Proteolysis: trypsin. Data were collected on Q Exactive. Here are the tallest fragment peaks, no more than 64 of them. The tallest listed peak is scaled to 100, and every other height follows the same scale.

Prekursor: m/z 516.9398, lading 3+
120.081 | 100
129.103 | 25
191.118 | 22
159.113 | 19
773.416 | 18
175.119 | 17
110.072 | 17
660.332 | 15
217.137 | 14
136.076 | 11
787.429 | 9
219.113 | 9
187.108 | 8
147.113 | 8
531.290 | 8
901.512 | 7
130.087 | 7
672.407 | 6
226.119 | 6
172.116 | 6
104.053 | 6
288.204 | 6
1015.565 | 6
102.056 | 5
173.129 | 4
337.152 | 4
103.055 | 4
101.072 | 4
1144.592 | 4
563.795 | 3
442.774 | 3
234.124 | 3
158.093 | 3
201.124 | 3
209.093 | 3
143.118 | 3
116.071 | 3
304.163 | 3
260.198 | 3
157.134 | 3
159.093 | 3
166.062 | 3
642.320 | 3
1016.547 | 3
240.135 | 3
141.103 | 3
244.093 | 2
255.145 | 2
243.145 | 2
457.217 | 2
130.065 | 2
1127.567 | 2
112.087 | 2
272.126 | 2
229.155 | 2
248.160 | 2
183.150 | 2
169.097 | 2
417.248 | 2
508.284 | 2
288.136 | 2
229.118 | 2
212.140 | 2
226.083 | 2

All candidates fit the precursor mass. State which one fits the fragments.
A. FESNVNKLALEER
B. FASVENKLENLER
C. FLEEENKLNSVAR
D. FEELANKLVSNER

Best fit: B

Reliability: 0.99
Peak annotations: 175.119 [y1], 304.163 [y2], 417.248 [y3], 531.290 [y4], 660.332 [y5], 773.416 [y6], 901.512 [y7], 1015.565 [y8], 508.284 [y8^2], 1144.592 [y9], 219.113 [b2], 158.093 [y1-NH3], 642.320 [y5-H2O], 1127.567 [y9-NH3], 563.795 [y9-H2O^2], 288.136 [b3-H2O], 191.118 [a2], 159.113 [int(SV-CO)], 169.097 [int(SV-H2O)], 187.108 [int(SV)], 201.124 [int(VE-CO)], 226.083 [int(EN-H2O)], 229.118 [int(VE)], 243.145 [int(NK)], 244.093 [int(EN)], 102.056 [E immonium], 112.087 [R-NH3 immonium], 120.081 [F immonium]